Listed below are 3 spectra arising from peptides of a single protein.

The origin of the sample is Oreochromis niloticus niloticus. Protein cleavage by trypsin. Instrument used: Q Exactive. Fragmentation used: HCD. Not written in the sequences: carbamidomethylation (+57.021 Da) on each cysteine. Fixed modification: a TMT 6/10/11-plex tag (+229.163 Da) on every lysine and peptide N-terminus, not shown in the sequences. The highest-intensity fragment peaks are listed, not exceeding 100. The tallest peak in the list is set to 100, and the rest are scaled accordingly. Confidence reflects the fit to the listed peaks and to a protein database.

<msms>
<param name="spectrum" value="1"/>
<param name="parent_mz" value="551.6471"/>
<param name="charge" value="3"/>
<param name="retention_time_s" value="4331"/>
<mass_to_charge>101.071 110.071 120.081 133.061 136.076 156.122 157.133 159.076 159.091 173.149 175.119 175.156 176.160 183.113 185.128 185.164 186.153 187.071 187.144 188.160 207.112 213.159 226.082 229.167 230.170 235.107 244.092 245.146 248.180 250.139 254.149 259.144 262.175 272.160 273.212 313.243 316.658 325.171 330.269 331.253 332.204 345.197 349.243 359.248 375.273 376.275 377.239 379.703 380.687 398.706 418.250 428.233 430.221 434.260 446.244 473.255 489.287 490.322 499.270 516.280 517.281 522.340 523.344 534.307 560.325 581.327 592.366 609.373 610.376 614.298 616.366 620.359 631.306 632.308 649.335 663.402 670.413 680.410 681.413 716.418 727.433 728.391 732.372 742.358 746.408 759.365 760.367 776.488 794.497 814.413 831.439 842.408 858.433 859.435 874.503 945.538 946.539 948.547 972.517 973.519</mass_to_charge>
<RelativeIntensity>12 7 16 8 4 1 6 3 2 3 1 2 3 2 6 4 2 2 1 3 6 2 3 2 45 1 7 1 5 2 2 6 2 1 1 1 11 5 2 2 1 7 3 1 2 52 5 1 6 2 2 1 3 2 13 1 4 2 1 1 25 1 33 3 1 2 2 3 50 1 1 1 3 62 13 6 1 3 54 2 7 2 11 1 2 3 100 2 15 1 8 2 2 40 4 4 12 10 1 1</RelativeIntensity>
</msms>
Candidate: DTADQVIASFK
Confidence in the match: 0.99
Peak assignments: 376.275 is y1, 523.344 is y2, 262.175 is y2^2+, 610.376 is y3, 681.413 is y4, 794.497 is y5, 345.197 is b1, 446.244 is b2, 517.281 is b3, 632.308 is b4, 760.367 is b5, 859.435 is b6, 972.517 is b7, 359.248 is y1-NH3, 592.366 is y3-H2O, 663.402 is y4-H2O, 332.204 is y4-H2O^2+, 776.488 is y5-H2O, 428.233 is b2-H2O, 499.270 is b3-H2O, 614.298 is b4-H2O, 742.358 is b5-H2O, 842.408 is b6-NH3, 418.250 is a2, 489.287 is a3, 732.372 is a5, 831.439 is a6, 157.133 is internal-IA-CO, 159.076 is internal-AS, 185.128 is internal-IA, 185.164 is internal-VI-CO, 187.071 is internal-AD, 207.112 is internal-SF-CO, 213.159 is internal-VI, 235.107 is internal-SF, 244.092 is internal-DQ, 254.149 is internal-IAS-H2O, 272.160 is internal-IAS, 101.071 is Imm-Q, 120.081 is Imm-F, 230.170 is intact tag, 973.519 is b7 M+1

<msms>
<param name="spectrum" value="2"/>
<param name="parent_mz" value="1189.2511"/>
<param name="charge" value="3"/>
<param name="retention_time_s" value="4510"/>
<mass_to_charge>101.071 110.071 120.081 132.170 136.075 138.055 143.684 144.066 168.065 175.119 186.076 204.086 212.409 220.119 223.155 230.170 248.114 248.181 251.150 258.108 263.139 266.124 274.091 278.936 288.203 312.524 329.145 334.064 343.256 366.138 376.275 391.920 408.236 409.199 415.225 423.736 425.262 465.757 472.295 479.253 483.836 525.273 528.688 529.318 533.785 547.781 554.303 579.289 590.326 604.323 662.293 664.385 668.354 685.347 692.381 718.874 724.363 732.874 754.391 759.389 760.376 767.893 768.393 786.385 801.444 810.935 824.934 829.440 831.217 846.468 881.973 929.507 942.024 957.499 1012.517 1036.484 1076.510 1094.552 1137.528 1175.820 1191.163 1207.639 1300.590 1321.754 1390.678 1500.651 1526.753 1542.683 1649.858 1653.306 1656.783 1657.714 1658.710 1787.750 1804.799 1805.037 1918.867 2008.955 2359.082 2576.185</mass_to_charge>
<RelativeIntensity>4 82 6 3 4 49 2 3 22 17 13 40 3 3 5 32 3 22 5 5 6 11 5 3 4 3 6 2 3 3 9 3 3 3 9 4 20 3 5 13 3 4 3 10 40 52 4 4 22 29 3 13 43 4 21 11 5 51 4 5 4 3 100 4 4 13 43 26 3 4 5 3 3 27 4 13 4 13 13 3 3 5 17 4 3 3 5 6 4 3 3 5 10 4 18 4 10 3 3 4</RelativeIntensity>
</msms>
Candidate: LEGYHQHIQEALIFDNQYTSYTMEHLR
Confidence in the match: 0.99
Peak assignments: 175.119 is y1, 288.203 is y2, 425.262 is y3, 554.303 is y4, 685.347 is y5, 786.385 is y6, 1036.484 is y8, 1137.528 is y9, 1300.590 is y10, 1657.714 is y13, 1804.799 is y14, 2359.082 is y19, 343.256 is b1, 472.295 is b2, 529.318 is b3, 692.381 is b4, 829.440 is b5, 415.225 is b5^2+, 957.499 is b6, 479.253 is b6^2+, 1094.552 is b7, 547.781 is b7^2+, 1207.639 is b8, 604.323 is b8^2+, 668.354 is b9^2+, 732.874 is b10^2+, 768.393 is b11^2+, 824.934 is b12^2+, 1012.517 is b15^2+, 1390.678 is b21^2+, 408.236 is y3-NH3, 1787.750 is y14-NH3, 724.363 is b10-NH3^2+, 759.389 is b11-H2O^2+, 664.385 is a4, 801.444 is a5, 929.507 is a6, 223.155 is internal-HI-CO, 251.150 is internal-HI, 258.108 is internal-QE, 266.124 is internal-HQ, 329.145 is internal-QEA, 101.071 is Imm-Q, 110.071 is Imm-H, 120.081 is Imm-F, 136.075 is Imm-Y, 230.170 is intact tag, 1658.710 is y13 M+1

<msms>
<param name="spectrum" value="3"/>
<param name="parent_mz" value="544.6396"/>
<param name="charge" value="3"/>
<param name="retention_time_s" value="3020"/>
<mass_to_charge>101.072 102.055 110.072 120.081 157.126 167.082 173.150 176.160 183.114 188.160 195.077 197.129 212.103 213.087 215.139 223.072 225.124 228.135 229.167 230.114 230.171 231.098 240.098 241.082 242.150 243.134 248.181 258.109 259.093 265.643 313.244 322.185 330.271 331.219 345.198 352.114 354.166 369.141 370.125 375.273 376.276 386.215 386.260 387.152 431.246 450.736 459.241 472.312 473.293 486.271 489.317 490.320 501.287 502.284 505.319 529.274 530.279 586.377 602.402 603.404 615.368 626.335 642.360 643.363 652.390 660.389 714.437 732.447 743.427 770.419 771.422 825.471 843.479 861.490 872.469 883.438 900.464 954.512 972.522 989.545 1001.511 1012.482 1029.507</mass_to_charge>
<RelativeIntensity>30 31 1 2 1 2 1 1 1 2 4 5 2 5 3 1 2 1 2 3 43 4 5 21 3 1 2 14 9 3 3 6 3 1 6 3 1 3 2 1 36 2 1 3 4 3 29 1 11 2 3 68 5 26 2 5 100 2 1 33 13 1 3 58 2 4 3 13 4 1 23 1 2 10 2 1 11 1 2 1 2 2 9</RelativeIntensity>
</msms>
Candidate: DNALQEELNK
Confidence in the match: 0.99
Peak assignments: 376.276 is y1, 490.320 is y2, 603.404 is y3, 732.447 is y4, 861.490 is y5, 431.246 is y5^2+, 989.545 is y6, 345.198 is b1, 459.241 is b2, 530.279 is b3, 643.363 is b4, 771.422 is b5, 900.464 is b6, 1029.507 is b7, 472.312 is y2-H2O, 473.293 is y2-NH3, 586.377 is y3-NH3, 714.437 is y4-H2O, 843.479 is y5-H2O, 972.522 is y6-NH3, 486.271 is y6-H2O^2+, 626.335 is b4-NH3, 883.438 is b6-NH3, 1012.482 is b7-NH3, 502.284 is a3, 615.368 is a4, 743.427 is a5, 872.469 is a6, 1001.511 is a7, 215.139 is internal-EL-CO, 225.124 is internal-EL-H2O, 228.135 is internal-LN, 230.114 is internal-QE-CO, 231.098 is internal-EE-CO, 240.098 is internal-QE-H2O, 241.082 is internal-EE-H2O, 242.150 is internal-LQ, 243.134 is internal-EL, 258.109 is internal-QE, 259.093 is internal-EE, 369.141 is internal-QEE-H2O, 387.152 is internal-QEE, 101.072 is Imm-Q, 102.055 is Imm-E, 230.171 is intact tag

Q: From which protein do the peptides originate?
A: Actinin alpha 4 (ACTN4, A0A669F440).

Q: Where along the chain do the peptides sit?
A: DNALQEELNK (622-631), LEGYHQHIQEALIFDNQYTSYTMEHLR (695-721), DTADQVIASFK (864-874).

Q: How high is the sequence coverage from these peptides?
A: Coverage 5% (48/932 residues).